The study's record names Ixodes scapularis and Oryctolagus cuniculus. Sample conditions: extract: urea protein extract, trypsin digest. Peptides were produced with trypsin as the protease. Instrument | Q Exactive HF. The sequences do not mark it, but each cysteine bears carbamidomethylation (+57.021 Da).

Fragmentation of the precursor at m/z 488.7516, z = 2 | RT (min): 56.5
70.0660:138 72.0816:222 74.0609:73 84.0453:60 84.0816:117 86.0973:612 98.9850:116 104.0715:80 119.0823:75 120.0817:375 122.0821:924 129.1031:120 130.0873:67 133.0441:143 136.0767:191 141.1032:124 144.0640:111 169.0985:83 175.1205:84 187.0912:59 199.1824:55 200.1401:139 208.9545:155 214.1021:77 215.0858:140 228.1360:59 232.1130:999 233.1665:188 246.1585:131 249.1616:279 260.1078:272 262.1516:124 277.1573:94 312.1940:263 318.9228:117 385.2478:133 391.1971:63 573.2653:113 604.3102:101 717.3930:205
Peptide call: CVLNVESR, probability 0.75
Peak assignments:
ion	m/z
a2	232.1130
imm. L/I	86.0973
b2	260.1078
imm. V	72.0816
y6	717.3930
a1	133.0441
y2	262.1516
y5	604.3102
y1	175.1205
y3	391.1971
imm. E-H2O	84.0453